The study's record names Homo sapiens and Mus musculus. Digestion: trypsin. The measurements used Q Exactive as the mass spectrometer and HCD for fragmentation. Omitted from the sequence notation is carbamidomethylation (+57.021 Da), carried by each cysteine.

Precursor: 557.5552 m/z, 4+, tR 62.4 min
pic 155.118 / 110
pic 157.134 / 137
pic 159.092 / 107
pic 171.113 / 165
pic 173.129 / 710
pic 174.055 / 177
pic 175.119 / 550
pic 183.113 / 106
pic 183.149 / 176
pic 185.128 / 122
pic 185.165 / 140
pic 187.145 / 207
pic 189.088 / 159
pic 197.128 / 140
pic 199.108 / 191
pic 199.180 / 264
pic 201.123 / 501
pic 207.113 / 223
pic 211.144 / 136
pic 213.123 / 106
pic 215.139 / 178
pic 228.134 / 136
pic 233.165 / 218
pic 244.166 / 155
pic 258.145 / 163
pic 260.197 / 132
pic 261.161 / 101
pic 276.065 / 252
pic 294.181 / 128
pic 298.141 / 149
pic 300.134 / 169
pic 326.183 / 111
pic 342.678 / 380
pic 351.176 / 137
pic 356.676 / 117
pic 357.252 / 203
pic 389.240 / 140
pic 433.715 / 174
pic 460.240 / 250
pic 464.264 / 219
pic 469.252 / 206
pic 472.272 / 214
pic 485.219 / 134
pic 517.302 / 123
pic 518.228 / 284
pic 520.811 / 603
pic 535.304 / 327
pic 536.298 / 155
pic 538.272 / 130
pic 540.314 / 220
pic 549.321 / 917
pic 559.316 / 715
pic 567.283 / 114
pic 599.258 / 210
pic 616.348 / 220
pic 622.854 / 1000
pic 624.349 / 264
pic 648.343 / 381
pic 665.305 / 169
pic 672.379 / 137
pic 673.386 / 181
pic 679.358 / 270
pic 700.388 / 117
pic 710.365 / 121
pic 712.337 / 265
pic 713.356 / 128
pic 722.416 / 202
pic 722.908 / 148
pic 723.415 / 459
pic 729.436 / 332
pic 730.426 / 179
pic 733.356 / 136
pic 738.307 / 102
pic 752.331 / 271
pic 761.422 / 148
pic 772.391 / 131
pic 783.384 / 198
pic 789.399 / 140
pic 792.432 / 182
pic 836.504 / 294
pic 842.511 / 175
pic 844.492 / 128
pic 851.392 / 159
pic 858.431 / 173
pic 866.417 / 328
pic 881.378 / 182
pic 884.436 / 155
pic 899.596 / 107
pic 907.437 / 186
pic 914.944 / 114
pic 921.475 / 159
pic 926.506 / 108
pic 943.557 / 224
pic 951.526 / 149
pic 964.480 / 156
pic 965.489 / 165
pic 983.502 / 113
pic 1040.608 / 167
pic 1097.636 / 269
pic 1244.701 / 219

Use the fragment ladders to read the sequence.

Neutral mass 2226.192 Da (precursor m/z 557.5552, 4+).

With water plus a proton (19.018) as the starting point, the y ladder from the C-terminus reads:
y(n) 460.240: +441.222 = an unread stretch
y(n) 616.348: +156.108 = R
y(n) 729.436: +113.088 = L/I
y(n) 842.511: +113.075 = L/I
y(n) 943.557: +101.046 = T
y(n) 1040.608: +97.051 = P
y(n) 1097.636: +57.028 = G
y(n) 1244.701: +147.065 = F
Whole peptide (MH+) minus the last y ion: 982.50 = an unread stretch

b series, reading in from the N-terminus, initial value a proton (1.007):
b(n) 485.219: +484.212 = an unread stretch
b(n) 599.258: +114.039 = N
b(n) 712.337: +113.079 = L/I
b(n) 783.384: +71.047 = A
b(n) 884.436: +101.052 = T
b(n) 983.502: +99.066 = V

So far the sequence reads [gap 484.212]NLATVFGPTLLR[gap 441.222], with masses in place of the unread parts. Leu and Ile weigh the same, so both are written L.

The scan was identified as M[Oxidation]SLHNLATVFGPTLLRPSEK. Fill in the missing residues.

The gap of 484.212 is M[Oxidation]SLH, calculated 484.210.
The gap of 441.222 is PSEK, calculated 441.222.
Calculated mass 2226.183 Da; observed 2226.192 Da.

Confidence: high
Fragment ions: {"y4": 460.240, "y5": 616.348, "y6": 729.436, "y7": 842.511, "y8": 943.557, "y9": 1040.608, "y9++": 520.811, "y10": 1097.636, "y10++": 549.321, "y11": 1244.701, "y11++": 622.854, "y12++": 672.379, "y13++": 722.908, "b4": 485.219, "b5": 599.258, "b5++": 300.134, "b6": 712.337, "b6++": 356.676, "b7": 783.384, "b8": 884.436, "b9": 983.502, "y2-H2O": 258.145, "y10-H2O++": 540.314, "b6-CH4SO": 648.343, "b8-H2O": 866.417, "b8-H2O++": 433.715, "b9-H2O": 965.489}